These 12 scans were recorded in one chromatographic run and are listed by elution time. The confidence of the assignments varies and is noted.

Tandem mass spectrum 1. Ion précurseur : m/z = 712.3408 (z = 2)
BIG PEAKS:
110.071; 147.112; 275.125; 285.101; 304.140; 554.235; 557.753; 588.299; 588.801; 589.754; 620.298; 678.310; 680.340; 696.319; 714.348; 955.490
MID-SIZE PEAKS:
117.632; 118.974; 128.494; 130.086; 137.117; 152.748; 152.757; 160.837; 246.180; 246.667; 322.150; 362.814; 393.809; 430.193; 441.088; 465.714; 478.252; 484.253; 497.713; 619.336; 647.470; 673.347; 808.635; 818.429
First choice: SPHM(+15.99)HAQTSNAVK
Probability correct: 99%
PTMs: oxidation on M4
Bonds covered: 8 of 12
Neutral mass: 1422.667 Da
What each peak is: 147.112 (y1+), 246.180 (y2+), 619.336 (y6+), 818.429 (y8+), 955.490 (y9+), 478.252 (y9++), 620.298 (y11++), 322.150 (b3+), 554.235 (b10++), 589.754 (b11++), 130.086 (y1-NH3+), 588.299 (y11-CH4SO++), 304.140 (b3-H2O+), 680.340 (p-CH4SO++), 110.071 (Imm-H), 588.801 (y11-CH4SO++ M+1)

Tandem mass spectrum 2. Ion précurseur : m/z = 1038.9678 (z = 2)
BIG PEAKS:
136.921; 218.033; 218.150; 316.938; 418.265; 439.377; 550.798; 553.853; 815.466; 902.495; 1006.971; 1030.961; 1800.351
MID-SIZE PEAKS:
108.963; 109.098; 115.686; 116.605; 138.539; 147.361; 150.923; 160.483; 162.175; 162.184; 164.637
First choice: ATSSM(+15.99)EYDHHSPVSNSLAK
Probability correct: 60%
Neutral mass: 2075.921 Da
What each peak is: 218.150 (y2+), 418.265 (y4+), 815.466 (y8+), 902.495 (y9+), 1006.971 (p-CH4SO++)

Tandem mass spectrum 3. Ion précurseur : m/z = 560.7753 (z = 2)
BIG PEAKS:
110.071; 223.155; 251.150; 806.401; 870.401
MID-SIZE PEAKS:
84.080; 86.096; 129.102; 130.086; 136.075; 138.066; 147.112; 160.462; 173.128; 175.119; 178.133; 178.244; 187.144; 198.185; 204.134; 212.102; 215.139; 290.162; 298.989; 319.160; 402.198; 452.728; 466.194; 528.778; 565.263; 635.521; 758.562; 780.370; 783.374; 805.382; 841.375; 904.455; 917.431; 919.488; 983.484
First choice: HISAFVM(+15.99)DGK
Probability correct: 99%
PTMs: oxidation on M7
Bonds covered: 8 of 9
Neutral mass: 1119.536 Da
What each peak is: 147.112 (y1+), 204.134 (y2+), 319.160 (y3+), 466.194 (y4+), 565.263 (y5+), 783.374 (y7+), 870.401 (y8+), 983.484 (y9+), 251.150 (b2+), 129.102 (y1-H2O+), 130.086 (y1-NH3+), 402.198 (y4-CH4SO+), 806.401 (y8-CH4SO+), 919.488 (y9-CH4SO+), 223.155 (a2+), 528.778 (p-CH4SO++), 84.080 (Imm-K-NH3), 86.096 (Imm-L/I), 110.071 (Imm-H)

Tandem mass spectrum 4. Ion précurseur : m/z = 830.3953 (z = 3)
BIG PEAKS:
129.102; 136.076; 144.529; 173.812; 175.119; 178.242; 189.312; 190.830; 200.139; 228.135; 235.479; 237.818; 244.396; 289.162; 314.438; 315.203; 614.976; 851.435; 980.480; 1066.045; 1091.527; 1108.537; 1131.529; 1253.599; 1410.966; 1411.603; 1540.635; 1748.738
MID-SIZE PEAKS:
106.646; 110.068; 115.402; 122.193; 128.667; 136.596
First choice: NLANDRFSATYQQEQQEKYR
Probability correct: 90%
PTMs: none
Bonds covered: 6 of 19
Neutral mass: 2488.164 Da
What each peak is: 175.119 (y1+), 851.435 (y6+), 980.480 (y7+), 1108.537 (y8+), 1131.529 (y18++), 228.135 (b2+), 1253.599 (b11+), 200.139 (a2+), 136.076 (Imm-Y)

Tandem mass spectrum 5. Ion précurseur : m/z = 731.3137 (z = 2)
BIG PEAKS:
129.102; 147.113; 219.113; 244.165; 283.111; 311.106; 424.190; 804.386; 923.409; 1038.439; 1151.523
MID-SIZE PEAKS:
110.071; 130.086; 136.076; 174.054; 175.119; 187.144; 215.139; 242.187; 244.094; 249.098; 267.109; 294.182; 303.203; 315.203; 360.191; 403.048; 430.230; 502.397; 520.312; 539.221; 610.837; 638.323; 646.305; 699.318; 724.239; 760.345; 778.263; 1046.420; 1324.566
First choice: M(+15.99)YIDYNSEDAPK
Probability correct: 99%
PTMs: oxidation on M1
Bonds covered: 9 of 11
Neutral mass: 1460.613 Da
What each peak is: 147.113 (y1+), 244.165 (y2+), 315.203 (y3+), 430.230 (y4+), 646.305 (y6+), 760.345 (y7+), 923.409 (y8+), 1038.439 (y9+), 1151.523 (y10+), 311.106 (b2+), 424.190 (b3+), 539.221 (b4+), 129.102 (y1-H2O+), 130.086 (y1-NH3+), 360.191 (b3-CH4SO+), 283.111 (a2+), 699.318 (p-CH4SO++), 136.076 (Imm-Y)

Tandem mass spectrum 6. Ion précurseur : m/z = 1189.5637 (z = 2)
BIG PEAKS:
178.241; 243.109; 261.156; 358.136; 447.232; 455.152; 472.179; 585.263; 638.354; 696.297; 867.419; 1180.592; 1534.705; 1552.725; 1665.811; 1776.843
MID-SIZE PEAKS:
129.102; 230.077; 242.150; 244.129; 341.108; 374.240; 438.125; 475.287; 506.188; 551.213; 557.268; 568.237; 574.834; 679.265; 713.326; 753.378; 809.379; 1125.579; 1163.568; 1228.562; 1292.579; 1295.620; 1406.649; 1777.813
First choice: DNQNIQIEQDGQKNDYTLNK
Probability correct: 99%
PTMs: none
Bonds covered: 14 of 19
Neutral mass: 2377.113 Da
What each peak is: 261.156 (y2+), 374.240 (y3+), 475.287 (y4+), 638.354 (y5+), 753.378 (y6+), 867.419 (y7+), 1180.592 (y10+), 1295.620 (y11+), 1552.725 (y13+), 1665.811 (y14+), 230.077 (b2+), 358.136 (b3+), 472.179 (b4+), 585.263 (b5+), 713.326 (b6+), 129.102 (y1-H2O+), 244.129 (y2-NH3+), 1163.568 (y10-NH3+), 1406.649 (y12-NH3+), 1534.705 (y13-H2O+), 1776.843 (y15-NH3+), 341.108 (b3-NH3+), 455.152 (b4-NH3+), 568.237 (b5-NH3+), 696.297 (b6-NH3+), 809.379 (b7-NH3+), 557.268 (a5+), 242.150 (internal IQ), 243.109 (internal NQ)

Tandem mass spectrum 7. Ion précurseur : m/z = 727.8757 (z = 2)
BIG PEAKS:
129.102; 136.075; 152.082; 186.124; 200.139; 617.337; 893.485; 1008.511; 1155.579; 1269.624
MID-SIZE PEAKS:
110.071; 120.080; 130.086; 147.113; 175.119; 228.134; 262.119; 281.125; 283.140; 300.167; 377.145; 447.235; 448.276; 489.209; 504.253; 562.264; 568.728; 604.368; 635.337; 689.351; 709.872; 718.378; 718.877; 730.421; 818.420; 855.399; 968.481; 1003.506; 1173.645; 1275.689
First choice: GKNFDYILNASGR
Probability correct: 99%
PTMs: none
Bonds covered: 8 of 12
Neutral mass: 1453.737 Da
What each peak is: 175.119 (y1+), 504.253 (y5+), 617.337 (y6+), 730.421 (y7+), 893.485 (y8+), 1008.511 (y9+), 1155.579 (y10+), 1269.624 (y11+), 186.124 (b2+), 300.167 (b3+), 447.235 (b4+), 562.264 (b5+), 283.140 (b3-NH3+), 200.139 (internal LN-CO), 228.134 (internal LN), 262.119 (internal NF), 377.145 (internal NFD), 120.080 (Imm-F), 136.075 (Imm-Y)

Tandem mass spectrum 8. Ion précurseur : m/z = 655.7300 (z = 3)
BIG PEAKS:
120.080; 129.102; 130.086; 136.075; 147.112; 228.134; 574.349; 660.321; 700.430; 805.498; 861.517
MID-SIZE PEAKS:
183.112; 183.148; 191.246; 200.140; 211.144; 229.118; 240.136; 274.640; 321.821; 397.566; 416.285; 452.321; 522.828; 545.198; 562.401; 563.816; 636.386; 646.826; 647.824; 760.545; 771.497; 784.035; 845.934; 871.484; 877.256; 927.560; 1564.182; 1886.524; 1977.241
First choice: LNQPIKIDSGKELIVGIK
Probability correct: 90%
PTMs: none
Bonds covered: 7 of 17
Neutral mass: 1964.168 Da
What each peak is: 147.112 (y1+), 416.285 (y4+), 771.497 (y7+), 636.386 (y12++), 700.430 (y13++), 805.498 (y15++), 228.134 (b2+), 129.102 (y1-H2O+), 130.086 (y1-NH3+), 200.140 (a2+), 452.321 (internal PIKI)

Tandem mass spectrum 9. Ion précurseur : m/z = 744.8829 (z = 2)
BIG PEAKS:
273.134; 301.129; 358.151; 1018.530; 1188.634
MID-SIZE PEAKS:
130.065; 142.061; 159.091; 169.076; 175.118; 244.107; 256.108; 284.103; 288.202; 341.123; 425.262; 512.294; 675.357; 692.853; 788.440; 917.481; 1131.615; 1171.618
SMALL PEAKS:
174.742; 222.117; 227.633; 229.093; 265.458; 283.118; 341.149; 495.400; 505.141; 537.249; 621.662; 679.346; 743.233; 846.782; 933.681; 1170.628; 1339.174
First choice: NWGLTELYSHLR
Probability correct: 99%
PTMs: none
Bonds covered: 10 of 11
Neutral mass: 1487.751 Da
What each peak is: 175.118 (y1+), 288.202 (y2+), 425.262 (y3+), 512.294 (y4+), 675.357 (y5+), 788.440 (y6+), 917.481 (y7+), 1018.530 (y8+), 1131.615 (y9+), 1188.634 (y10+), 301.129 (b2+), 358.151 (b3+), 1170.628 (y10-H2O+), 1171.618 (y10-NH3+), 679.346 (y11-NH3++), 283.118 (b2-H2O+), 284.103 (b2-NH3+), 341.123 (b3-NH3+), 273.134 (a2+), 244.107 (internal WG), 159.091 (Imm-W)

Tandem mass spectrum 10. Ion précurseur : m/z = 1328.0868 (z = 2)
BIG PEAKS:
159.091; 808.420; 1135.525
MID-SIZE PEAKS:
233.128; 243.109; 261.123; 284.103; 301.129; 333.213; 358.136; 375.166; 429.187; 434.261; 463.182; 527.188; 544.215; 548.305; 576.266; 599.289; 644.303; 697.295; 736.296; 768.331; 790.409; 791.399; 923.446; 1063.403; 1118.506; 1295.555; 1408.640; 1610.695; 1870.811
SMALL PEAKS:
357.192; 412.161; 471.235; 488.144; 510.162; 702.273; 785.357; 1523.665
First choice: AVWNQDAPYSDLC(+57.02)PDDPYNTSVK
Probability correct: 99%
PTMs: carbamidomethylation on C13
Bonds covered: 14 of 22
Neutral mass: 2654.159 Da
What each peak is: 333.213 (y3+), 434.261 (y4+), 548.305 (y5+), 808.420 (y7+), 923.446 (y8+), 1135.525 (y10+), 1295.555 (y11+), 1408.640 (y12+), 1523.665 (y13+), 1610.695 (y14+), 1870.811 (y16+), 357.192 (b3+), 471.235 (b4+), 599.289 (b5+), 785.357 (b7+), 790.409 (y7-H2O+), 791.399 (y7-NH3+), 1118.506 (y10-NH3+), 697.295 (b6-NH3+), 768.331 (b7-NH3+), 233.128 (internal PY-CO), 243.109 (internal NQ), 261.123 (internal PY), 301.129 (internal WN), 358.136 (internal NQD), 375.166 (internal PYN), 429.187 (internal WNQ), 463.182 (internal PYSD), 488.144 (internal C(+57.02)PDD), 544.215 (internal WNQD), 576.266 (internal PYSDL), 702.273 (internal PDDPYN), 736.296 (internal PYSDLC(+57.02)), 159.091 (Imm-W)

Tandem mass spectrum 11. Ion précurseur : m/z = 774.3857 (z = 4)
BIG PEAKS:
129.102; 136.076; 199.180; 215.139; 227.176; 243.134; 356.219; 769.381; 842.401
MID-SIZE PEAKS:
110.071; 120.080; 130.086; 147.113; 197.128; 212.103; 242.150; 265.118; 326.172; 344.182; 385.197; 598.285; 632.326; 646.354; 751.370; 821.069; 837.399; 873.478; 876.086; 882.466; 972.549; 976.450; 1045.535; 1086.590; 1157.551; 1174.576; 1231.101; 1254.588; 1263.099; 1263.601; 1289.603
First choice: IIELTPNGTIDKLM(+15.99)SYDEYIHDEQIK
Probability correct: 90%
PTMs: oxidation on M14
Bonds covered: 12 of 25
Neutral mass: 3093.514 Da
What each peak is: 147.113 (y1+), 632.326 (y5+), 769.381 (y6+), 385.197 (y6++), 882.466 (y7+), 1045.535 (y8+), 1174.576 (y9+), 1289.603 (y10+), 1157.551 (y19++), 1263.099 (y21++), 842.401 (y21+++), 876.086 (y22+++), 227.176 (b2+), 356.219 (b3+), 129.102 (y1-H2O+), 130.086 (y1-NH3+), 751.370 (y6-H2O+), 1231.101 (y21-CH4SO++), 1254.588 (y21-NH3++), 199.180 (a2+), 197.128 (internal LT-H2O), 212.103 (internal PN), 215.139 (internal LT), 242.150 (internal QI), 243.134 (internal IE), 326.172 (internal ELT-H2O), 344.182 (internal ELT), 598.285 (internal PNGTID), 110.071 (Imm-H), 136.076 (Imm-Y), 1263.601 (y21++ M+1)

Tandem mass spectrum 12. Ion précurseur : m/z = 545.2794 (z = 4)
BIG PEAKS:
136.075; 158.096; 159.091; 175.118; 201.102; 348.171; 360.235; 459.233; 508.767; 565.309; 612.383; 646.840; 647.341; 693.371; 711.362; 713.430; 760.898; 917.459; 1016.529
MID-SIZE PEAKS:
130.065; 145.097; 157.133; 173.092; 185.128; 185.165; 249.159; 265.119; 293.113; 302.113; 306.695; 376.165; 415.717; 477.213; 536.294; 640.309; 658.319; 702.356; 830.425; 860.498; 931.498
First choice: IATADWVEYIVSHFADGKR
Probability correct: 99%
PTMs: none
Bonds covered: 12 of 18
Neutral mass: 2177.088 Da
What each peak is: 175.118 (y1+), 360.235 (y3+), 159.091 (y4+++), 693.371 (y6+), 830.425 (y7+), 415.717 (y7++), 917.459 (y8+), 459.233 (y8++), 1016.529 (y9+), 508.767 (y9++), 565.309 (y10++), 646.840 (y11++), 711.362 (y12++), 760.898 (y13++), 185.128 (b2+), 658.319 (b6+), 702.356 (y12-H2O++), 640.309 (b6-H2O+), 157.133 (a2+), 145.097 (internal AT-CO), 173.092 (internal AT), 265.119 (internal EY-CO), 293.113 (internal EY), 302.113 (internal DW), 136.075 (Imm-Y), 647.341 (y11++ M+1)

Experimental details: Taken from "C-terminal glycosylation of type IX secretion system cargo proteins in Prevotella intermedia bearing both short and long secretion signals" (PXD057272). The analysed material came from Prevotella intermedia ATCC 25611 = DSM 20706. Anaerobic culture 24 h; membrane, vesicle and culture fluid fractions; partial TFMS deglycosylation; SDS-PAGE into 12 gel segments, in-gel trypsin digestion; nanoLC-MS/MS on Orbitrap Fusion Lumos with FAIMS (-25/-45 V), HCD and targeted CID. Experimental condition: strain: ATCC 25611; medium: brain-heart infusion and tryptic soy broth with hemin, vitamin K and cysteine; time: 24 h growth. The digest was prepared with trypsin. Note that the instrument was Orbitrap Fusion Lumos.